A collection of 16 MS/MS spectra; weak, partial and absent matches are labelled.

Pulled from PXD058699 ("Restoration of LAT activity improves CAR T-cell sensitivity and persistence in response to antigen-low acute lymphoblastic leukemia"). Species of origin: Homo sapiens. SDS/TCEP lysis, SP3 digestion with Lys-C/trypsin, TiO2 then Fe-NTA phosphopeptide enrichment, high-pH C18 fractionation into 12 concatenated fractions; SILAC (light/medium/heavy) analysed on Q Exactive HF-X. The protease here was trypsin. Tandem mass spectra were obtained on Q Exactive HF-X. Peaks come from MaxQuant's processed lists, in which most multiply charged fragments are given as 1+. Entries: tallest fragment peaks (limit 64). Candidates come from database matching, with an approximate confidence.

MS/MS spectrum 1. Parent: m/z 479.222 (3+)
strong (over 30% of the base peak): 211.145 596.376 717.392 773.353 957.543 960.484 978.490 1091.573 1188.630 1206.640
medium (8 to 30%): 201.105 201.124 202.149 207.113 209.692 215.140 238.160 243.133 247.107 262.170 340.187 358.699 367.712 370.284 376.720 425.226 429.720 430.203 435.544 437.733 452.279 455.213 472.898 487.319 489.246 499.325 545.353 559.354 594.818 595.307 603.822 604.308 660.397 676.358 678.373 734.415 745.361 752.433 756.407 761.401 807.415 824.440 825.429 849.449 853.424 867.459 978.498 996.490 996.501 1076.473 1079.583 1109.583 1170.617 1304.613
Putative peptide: MPIEDSS[Phospho]PEK[Label:2H(4)]GR[Label:13C(6)]
Assignment confidence: likely, 80%
Lower-ranked matches: MPIEDS[Phospho]SPEK[Label:2H(4)]GR[Label:13C(6)], long shot, 15%
Localization is not certain.
Species: Homo sapiens
Labelled peaks for the first candidate:
  238.160 y(2)
  370.284 y(3)
  499.325 y(4)
  596.376 y(5)
  1304.613 y(11)
  435.544 y(11)^3
  745.361 y(6)-18
  752.433 y(7)-98
  376.720 y(7)-98^2
  867.459 y(8)-98
  996.501 y(9)-98
  1076.473 y(9)-18
  1109.583 y(10)-98
  1206.640 y(11)-98
  603.822 y(11)-98^2
  201.105 a(2)

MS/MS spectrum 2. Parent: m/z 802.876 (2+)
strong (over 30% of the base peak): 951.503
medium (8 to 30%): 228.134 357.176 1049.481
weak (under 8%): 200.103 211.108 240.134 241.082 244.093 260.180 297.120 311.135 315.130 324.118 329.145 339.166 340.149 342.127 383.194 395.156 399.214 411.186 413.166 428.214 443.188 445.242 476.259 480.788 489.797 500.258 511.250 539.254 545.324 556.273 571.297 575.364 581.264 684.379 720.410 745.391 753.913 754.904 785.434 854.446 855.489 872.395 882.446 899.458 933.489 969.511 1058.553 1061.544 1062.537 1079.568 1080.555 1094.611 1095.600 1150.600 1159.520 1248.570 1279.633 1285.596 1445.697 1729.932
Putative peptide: LNEAQPS[Phospho]TIATSMR[Label:13C(6)]
Assignment confidence: very likely, 95%
Bond coverage: 9 of 13
Species: Homo sapiens
Labelled peaks:
  399.214 y(3)
  500.258 y(4)
  571.297 y(5)
  684.379 y(6)
  785.434 y(7)
  1049.481 y(9)
  1248.570 y(11)
  228.134 b(2)
  357.176 b(3)
  428.214 b(4)
  556.273 b(5)
  854.446 y(8)-98
  951.503 y(9)-98
  476.259 y(9)-98^2
  1079.568 y(10)-98
  1159.520 y(10)-18
  1150.600 y(11)-98
  1279.633 y(12)-98
  211.108 b(2)-17
  339.166 b(3)-18
  340.149 b(3)-17
  411.186 b(4)-17
  200.103 AQ internal
  244.093 NE internal
  297.120 NEA-18 internal
  311.135 EAQ-18 internal
  315.130 NEA internal
  329.145 EAQ internal
  443.188 NEAQ internal

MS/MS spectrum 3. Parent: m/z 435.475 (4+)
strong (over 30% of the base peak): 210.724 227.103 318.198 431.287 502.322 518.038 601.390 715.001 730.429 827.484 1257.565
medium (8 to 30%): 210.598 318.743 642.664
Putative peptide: DTGK[Label:2H(4)]T[Phospho]PVEPEVAIHR[Label:13C(6)]
Assignment confidence: likely, 75%
Lower-ranked matches: DT[Phospho]GK[Label:2H(4)]TPVEPEVAIHR[Label:13C(6)], long shot, 15%
Localization is not certain.
Species: Homo sapiens
Labelled peaks for the first candidate:
  318.198 y(2)
  431.287 y(3)
  502.322 y(4)
  601.390 y(5)
  730.429 y(6)
  827.484 y(7)
  227.103 EP internal

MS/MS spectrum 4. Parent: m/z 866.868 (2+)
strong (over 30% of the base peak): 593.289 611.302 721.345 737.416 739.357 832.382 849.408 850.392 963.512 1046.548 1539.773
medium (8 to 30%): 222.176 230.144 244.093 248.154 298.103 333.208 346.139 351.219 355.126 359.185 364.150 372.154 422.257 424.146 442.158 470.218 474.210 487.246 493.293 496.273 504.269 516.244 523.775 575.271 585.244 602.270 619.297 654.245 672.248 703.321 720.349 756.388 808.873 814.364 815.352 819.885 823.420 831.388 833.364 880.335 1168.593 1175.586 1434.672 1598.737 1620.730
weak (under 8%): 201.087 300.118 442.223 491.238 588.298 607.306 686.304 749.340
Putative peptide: EADGSET[Phospho]PEPFAAEAK[Label:2H(4)]
Assignment confidence: near certain, 99%
Bond coverage: 7 of 15
Species: Homo sapiens
Labelled peaks:
  222.176 y(2)
  351.219 y(3)
  422.257 y(4)
  493.293 y(5)
  737.416 y(7)
  963.512 y(9)
  201.087 b(2)
  333.208 y(3)-18
  1046.548 y(10)-98
  523.775 y(10)-98^2
  1175.586 y(11)-98
  588.298 y(11)-98^2
  1434.672 y(14)-98
  298.103 b(3)-18
  355.126 b(4)-18
  442.158 b(5)-18
  672.248 b(7)-98
  244.093 ADG internal
  516.244 PFAAE internal

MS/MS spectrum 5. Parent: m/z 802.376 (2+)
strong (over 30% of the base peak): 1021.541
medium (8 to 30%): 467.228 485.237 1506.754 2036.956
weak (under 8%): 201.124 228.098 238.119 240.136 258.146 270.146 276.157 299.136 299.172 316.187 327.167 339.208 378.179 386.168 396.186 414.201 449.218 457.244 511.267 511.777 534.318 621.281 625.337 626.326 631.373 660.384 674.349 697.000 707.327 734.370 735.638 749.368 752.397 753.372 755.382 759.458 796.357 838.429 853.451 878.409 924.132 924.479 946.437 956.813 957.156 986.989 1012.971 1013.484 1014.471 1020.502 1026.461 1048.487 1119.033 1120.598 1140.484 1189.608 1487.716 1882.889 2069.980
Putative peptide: ASSAS[Phospho]VPAVGASAEGTR[Label:13C(6)]
Assignment confidence: likely, 80%
Lower-ranked matches: ASS[Phospho]ASVPAVGASAEGTR[Label:13C(6)], long shot, 15%
Localization is not certain.
Species: Homo sapiens
Labelled peaks for the first candidate:
  339.208 y(3)
  626.326 y(6)
  853.451 y(9)
  924.479 y(10)
  1021.541 y(11)
  511.267 y(11)^2
  1120.598 y(12)
  1189.608 y(13)-98
  674.349 y(15)-98^2
  228.098 b(3)-18
  299.136 b(4)-18
  386.168 b(5)-98
  485.237 b(6)-98
  752.397 b(9)-98
  753.372 precursor-98^2
  299.172 AVGA internal

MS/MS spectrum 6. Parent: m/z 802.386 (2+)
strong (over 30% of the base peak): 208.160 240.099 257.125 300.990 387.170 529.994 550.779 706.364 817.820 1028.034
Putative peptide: QQFILTS[Phospho]PDGAGTGK[Label:2H(4)]
Assignment confidence: long shot, 30%
Lower-ranked matches: QQFILT[Phospho]SPDGAGTGK[Label:2H(4)], long shot, 10%; none of these, toss-up, 60%
Localization is not certain.
Labelled peaks for the first candidate:
  208.160 y(2)
  706.364 y(8)
  257.125 b(2)
  240.099 b(2)-17
  387.170 b(3)-17

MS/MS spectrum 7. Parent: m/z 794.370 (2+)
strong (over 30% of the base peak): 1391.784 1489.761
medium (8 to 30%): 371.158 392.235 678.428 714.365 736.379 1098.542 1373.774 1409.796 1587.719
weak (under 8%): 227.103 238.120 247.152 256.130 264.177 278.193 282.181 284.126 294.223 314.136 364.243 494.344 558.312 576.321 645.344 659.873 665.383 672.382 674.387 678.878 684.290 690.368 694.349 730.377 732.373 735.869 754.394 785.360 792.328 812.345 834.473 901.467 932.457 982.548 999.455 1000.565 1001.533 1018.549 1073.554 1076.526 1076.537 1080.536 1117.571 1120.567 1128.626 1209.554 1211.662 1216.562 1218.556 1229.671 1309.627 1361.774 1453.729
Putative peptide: TR[Label:13C(6)]QPS[Phospho]SS[Phospho]PSSIIR[Label:13C(6)]
Assignment confidence: likely, 65%
Lower-ranked matches: TR[Label:13C(6)]QPSS[Phospho]S[Phospho]PSSIIR[Label:13C(6)], long shot, 20%; none of these, long shot, 15%
Localization is not certain.
Species: Homo sapiens
Labelled peaks for the first candidate:
  294.223 y(2)
  494.344 y(4)
  678.428 y(6)
  932.457 y(8)
  264.177 b(2)
  392.235 b(3)
  834.473 y(8)-98
  1098.542 y(10)-98
  247.152 b(2)-17
  558.312 b(5)-98
  645.344 b(6)-98
  812.345 b(7)-98
  1309.627 b(12)-98
  364.243 a(3)
  785.360 precursor-18^2

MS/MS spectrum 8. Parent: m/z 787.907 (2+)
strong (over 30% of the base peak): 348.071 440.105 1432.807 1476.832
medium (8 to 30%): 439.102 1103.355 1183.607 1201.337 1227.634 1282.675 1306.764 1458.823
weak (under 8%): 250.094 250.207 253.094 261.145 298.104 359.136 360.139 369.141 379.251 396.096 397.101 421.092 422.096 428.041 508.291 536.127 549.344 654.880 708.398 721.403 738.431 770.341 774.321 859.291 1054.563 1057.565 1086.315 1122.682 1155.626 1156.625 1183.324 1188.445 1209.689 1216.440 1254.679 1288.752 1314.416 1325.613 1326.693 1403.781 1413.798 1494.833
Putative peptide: TS[Phospho]PSPIR[Label:13C(6)]IEEEVK[Label:2H(4)]
Assignment confidence: likely, 70%
Lower-ranked matches: T[Phospho]SPSPIR[Label:13C(6)]IEEEVK[Label:2H(4)], long shot, 15%
Localization is not certain.
Species: Homo sapiens
Labelled peaks for the first candidate:
  250.207 y(2)
  379.251 y(3)
  508.291 y(4)
  1122.682 y(9)
  1306.764 y(11)
  1325.613 b(11)
  1288.752 y(11)-18
  1227.634 b(11)-98
  1326.693 b(12)-98

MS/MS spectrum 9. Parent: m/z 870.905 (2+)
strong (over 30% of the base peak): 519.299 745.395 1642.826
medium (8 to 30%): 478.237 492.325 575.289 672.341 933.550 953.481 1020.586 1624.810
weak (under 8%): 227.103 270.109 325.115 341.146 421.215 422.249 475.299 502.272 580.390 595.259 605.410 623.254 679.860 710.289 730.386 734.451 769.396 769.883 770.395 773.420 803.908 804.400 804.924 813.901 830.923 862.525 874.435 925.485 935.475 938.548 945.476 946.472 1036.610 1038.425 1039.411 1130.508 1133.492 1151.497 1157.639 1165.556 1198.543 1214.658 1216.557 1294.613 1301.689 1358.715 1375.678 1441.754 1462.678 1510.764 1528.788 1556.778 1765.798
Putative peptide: NS[Phospho]TGSGHSAQELPTIR[Label:13C(6)]
Assignment confidence: very likely, 95%
Bond coverage: 10 of 15
Species: Homo sapiens
Labelled peaks:
  492.325 y(4)
  605.410 y(5)
  734.451 y(6)
  933.550 y(8)
  1020.586 y(9)
  1157.639 y(10)
  1214.658 y(11)
  1301.689 y(12)
  1358.715 y(13)
  679.860 y(13)^2
  730.386 y(14)^2
  475.299 y(4)-17
  1441.754 y(14)-18
  1528.788 y(15)-98
  623.254 b(7)-98
  710.289 b(8)-98
  1038.425 b(11)-98

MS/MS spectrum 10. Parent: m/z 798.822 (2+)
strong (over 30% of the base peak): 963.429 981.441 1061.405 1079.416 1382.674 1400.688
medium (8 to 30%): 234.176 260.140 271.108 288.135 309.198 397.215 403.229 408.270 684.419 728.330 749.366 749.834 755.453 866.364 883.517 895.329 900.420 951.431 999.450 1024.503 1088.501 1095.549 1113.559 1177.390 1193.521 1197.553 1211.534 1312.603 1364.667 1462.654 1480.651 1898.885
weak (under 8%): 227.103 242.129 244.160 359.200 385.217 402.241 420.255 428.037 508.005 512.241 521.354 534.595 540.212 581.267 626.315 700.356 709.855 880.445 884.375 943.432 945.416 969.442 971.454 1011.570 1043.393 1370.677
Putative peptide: WTK[Label:2H(4)]PSS[Phospho]FS[Phospho]DSER[Label:13C(6)]
Assignment confidence: very likely, 85%
Lower-ranked matches: WTK[Label:2H(4)]PS[Phospho]SFS[Phospho]DSER[Label:13C(6)], long shot, 15%
Localization is not certain.
Bond coverage: 4 of 11
Species: Homo sapiens
Labelled peaks for the first candidate:
  397.215 y(3)
  512.241 y(4)
  1177.390 y(9)
  288.135 b(2)
  420.255 b(3)
  581.267 y(5)-98
  728.330 y(6)-98
  895.329 y(7)-98
  1079.416 y(9)-98
  540.212 y(9)-98^2
  1211.534 y(10)-98
  402.241 b(3)-18
  403.229 b(3)-17
  260.140 a(2)
  749.834 precursor-98^2

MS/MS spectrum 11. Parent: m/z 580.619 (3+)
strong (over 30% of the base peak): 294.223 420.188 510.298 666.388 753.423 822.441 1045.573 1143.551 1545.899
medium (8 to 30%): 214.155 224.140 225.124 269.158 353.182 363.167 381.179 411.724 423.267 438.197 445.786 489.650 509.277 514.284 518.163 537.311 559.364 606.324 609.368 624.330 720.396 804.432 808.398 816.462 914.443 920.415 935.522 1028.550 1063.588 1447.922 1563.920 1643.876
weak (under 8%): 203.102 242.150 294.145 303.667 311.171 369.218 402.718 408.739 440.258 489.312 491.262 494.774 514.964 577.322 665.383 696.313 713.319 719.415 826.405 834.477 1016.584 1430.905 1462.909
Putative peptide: TTSQAHSLPLS[Phospho]PASTR[Label:13C(6)]
Assignment confidence: near certain, 99%
Bond coverage: 6 of 15
Species: Homo sapiens
Labelled peaks:
  369.218 y(3)
  440.258 y(4)
  537.311 y(5)
  269.158 y(5)^2
  914.443 y(8)
  203.102 b(2)
  713.319 b(7)
  826.405 b(8)
  606.324 y(6)-98
  303.667 y(6)-98^2
  719.415 y(7)-98
  816.462 y(8)-98
  408.739 y(8)-98^2
  1016.584 y(10)-98
  577.322 y(11)-98^2
  720.396 y(14)-98^2
  808.398 b(8)-18

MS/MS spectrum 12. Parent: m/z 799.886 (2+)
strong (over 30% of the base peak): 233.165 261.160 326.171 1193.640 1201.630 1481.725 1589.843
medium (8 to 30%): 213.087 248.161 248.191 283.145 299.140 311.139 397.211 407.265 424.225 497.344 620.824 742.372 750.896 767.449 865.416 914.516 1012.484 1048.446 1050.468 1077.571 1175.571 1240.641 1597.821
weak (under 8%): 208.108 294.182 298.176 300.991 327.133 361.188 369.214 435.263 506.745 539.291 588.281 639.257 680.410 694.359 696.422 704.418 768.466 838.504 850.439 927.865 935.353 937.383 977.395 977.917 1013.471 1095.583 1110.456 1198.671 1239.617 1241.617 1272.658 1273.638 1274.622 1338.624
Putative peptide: IFYYFSNS[Phospho]PSK[Label:2H(4)]R[Label:13C(6)]
Assignment confidence: very likely, 95%
Bond coverage: 5 of 11
Species: Homo sapiens
Labelled peaks:
  497.344 y(4)
  865.416 y(7)
  1012.484 y(8)
  506.745 y(8)^2
  1175.571 y(9)
  588.281 y(9)^2
  1338.624 y(10)
  261.160 b(2)
  424.225 b(3)
  680.410 y(6)-98
  767.449 y(7)-98
  914.516 y(8)-98
  1077.571 y(9)-98
  539.291 y(9)-98^2
  1240.641 y(10)-98
  620.824 y(10)-98^2
  694.359 y(11)-98^2
  233.165 a(2)
  750.896 precursor-98^2

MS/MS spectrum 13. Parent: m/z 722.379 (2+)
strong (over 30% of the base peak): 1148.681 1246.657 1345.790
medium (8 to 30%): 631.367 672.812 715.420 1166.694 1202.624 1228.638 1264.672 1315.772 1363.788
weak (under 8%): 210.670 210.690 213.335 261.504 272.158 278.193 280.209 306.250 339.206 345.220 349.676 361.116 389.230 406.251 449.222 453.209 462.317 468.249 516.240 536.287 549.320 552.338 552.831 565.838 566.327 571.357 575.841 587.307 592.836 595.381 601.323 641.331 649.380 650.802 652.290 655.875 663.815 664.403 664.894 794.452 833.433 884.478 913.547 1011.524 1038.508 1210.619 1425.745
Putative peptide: R[Label:13C(6)]SIVPSS[Phospho]PQPQR[Label:13C(6)]
Assignment confidence: toss-up, 45%
Lower-ranked matches: R[Label:13C(6)]SIVPS[Phospho]SPQPQR[Label:13C(6)], long shot, 15%; none of these, toss-up, 40%
Localization is not certain.
Labelled peaks for the first candidate:
  406.251 y(3)
  631.367 y(5)
  462.317 b(4)
  1038.508 b(9)
  389.230 y(3)-17
  884.478 y(8)-98
  715.420 b(7)-98

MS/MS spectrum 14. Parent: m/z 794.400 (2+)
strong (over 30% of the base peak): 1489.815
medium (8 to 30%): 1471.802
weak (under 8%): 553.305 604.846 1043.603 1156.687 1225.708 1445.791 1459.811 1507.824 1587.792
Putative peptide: TYS[Phospho]LGSALR[Label:13C(6)]PSTSR[Label:13C(6)]
Assignment confidence: toss-up, 60%
Lower-ranked matches: T[Phospho]YSLGSALR[Label:13C(6)]PSTSR[Label:13C(6)], long shot, 15%; TY[Phospho]SLGSALR[Label:13C(6)]PSTSR[Label:13C(6)], long shot, 10%
Localization is not certain.
Species: Homo sapiens
Labelled peaks for the first candidate:
  553.305 y(5)
  1043.603 y(10)
  1156.687 y(11)
  1225.708 y(12)-98
  1587.792 precursor

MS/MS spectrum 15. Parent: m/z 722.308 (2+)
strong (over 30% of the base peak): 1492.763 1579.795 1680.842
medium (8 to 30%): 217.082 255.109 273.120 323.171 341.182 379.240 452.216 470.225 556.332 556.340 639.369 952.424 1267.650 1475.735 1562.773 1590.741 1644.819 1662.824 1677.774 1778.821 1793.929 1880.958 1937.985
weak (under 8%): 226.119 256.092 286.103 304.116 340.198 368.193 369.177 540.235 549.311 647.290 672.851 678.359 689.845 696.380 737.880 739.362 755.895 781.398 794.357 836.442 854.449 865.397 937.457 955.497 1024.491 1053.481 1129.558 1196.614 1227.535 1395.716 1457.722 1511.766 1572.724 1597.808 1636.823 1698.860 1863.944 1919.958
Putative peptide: SESSTSAFST[Phospho]PTR[Label:13C(6)]
Assignment confidence: toss-up, 55%
Lower-ranked matches: SESSTSAFS[Phospho]TPTR[Label:13C(6)], long shot, 35%
Localization is not certain.
Species: Homo sapiens
Labelled peaks for the first candidate:
  379.240 y(3)
  647.290 y(5)
  794.357 y(6)
  865.397 y(7)
  952.424 y(8)
  1053.481 y(9)
  1227.535 y(11)
  217.082 b(2)
  304.116 b(3)
  549.311 y(5)-98
  696.380 y(6)-98
  854.449 y(8)-98
  955.497 y(9)-98
  1129.558 y(11)-98
  286.103 b(3)-18

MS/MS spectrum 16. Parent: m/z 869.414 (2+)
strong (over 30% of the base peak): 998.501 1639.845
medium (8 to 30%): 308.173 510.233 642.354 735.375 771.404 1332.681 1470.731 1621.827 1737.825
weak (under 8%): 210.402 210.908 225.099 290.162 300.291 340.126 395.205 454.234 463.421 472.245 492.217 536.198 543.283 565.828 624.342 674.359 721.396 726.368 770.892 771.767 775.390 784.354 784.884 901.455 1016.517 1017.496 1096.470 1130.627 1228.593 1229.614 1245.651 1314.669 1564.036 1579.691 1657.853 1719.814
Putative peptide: VAHSDK[Label:2H(4)]PGS[Phospho]TSTASFR[Label:13C(6)]
Assignment confidence: toss-up, 60%
Lower-ranked matches: VAHSDK[Label:2H(4)]PGST[Phospho]STASFR[Label:13C(6)], long shot, 30%
Localization is not certain.
Species: Homo sapiens
Labelled peaks for the first candidate:
  674.359 y(6)
  1096.470 y(10)
  1228.593 y(11)
  784.354 y(14)^2
  308.173 b(3)
  395.205 b(4)
  510.233 b(5)
  642.354 b(6)
  901.455 y(9)-98
  998.501 y(10)-98
  1130.627 y(11)-98
  1245.651 y(12)-98
  1332.681 y(13)-98
  735.375 y(14)-98^2
  770.892 y(15)-98^2
  290.162 b(3)-18
  492.217 b(5)-18
  624.342 b(6)-18
  721.396 b(7)-18
  1737.825 precursor
  340.126 HSD internal
  472.245 HSDK[Label:2H(4)] internal